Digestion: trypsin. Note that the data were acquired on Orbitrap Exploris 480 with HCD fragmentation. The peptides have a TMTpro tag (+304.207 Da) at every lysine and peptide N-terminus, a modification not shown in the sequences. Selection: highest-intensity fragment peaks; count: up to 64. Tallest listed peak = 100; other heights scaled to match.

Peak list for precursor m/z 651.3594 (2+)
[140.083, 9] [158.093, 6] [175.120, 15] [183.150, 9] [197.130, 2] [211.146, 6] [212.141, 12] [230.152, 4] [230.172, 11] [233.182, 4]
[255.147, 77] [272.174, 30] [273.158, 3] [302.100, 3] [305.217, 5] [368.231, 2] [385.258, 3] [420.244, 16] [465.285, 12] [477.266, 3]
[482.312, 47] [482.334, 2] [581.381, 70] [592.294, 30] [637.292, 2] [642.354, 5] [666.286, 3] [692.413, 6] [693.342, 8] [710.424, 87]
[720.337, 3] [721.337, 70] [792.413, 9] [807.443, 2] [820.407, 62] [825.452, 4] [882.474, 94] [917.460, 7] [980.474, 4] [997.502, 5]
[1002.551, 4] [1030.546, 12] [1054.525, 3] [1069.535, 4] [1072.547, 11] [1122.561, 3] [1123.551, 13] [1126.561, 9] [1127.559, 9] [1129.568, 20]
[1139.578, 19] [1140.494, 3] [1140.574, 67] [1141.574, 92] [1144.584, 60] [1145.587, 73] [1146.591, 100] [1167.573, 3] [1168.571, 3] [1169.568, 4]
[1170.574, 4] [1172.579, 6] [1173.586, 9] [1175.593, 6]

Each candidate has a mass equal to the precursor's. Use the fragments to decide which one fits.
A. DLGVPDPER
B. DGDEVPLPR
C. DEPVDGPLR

B, DGDEVPLPR.

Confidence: confident
Peak labels:
158.093  y1-NH3
175.120  y1
183.150  internal PL-CO
197.130  internal VP
211.146  internal PL
255.147  y2-NH3
272.174  y2
302.100  internal GDE
305.217  whole tag
368.231  y3-NH3
385.258  y3
420.244  b1
465.285  y4-NH3
477.266  b2
482.312  y4
581.381  y5
592.294  b3
642.354  precursor-H2O²⁺
692.413  y6-H2O
693.342  a4
710.424  y6
721.337  b4
792.413  a5
807.443  y7-H2O
820.407  b5
825.452  y7
882.474  y8
917.460  b6
1002.551  a7
1030.546  b7